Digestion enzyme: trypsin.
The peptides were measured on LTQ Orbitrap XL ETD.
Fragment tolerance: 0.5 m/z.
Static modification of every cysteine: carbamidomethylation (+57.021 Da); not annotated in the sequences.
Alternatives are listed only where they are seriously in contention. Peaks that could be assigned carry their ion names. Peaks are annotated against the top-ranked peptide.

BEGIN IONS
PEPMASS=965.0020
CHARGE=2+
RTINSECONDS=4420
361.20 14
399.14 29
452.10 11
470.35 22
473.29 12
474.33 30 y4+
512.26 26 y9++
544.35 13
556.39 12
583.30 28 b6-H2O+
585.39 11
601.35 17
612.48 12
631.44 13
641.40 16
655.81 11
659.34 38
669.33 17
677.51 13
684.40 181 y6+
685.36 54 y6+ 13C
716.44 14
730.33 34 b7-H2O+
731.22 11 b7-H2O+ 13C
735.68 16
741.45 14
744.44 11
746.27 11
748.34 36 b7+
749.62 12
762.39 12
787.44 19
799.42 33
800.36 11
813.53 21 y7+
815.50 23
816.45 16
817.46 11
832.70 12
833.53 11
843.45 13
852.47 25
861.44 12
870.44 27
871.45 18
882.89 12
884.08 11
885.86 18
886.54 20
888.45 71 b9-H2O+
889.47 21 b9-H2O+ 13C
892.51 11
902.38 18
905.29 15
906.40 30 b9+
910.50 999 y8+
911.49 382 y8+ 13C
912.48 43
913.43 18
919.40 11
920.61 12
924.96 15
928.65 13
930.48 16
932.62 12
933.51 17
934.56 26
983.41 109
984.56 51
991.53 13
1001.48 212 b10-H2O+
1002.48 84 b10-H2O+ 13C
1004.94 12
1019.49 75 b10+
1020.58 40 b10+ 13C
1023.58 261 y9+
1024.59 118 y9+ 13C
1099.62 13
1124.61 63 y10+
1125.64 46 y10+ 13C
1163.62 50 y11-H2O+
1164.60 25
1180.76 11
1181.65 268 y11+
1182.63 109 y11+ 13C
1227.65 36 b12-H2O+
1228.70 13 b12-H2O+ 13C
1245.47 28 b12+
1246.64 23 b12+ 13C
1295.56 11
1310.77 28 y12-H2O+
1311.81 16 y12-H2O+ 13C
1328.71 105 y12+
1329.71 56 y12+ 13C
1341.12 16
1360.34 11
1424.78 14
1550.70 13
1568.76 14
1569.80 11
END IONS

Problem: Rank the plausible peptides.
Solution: ASVDDLFGTLPEPLLGER (99%)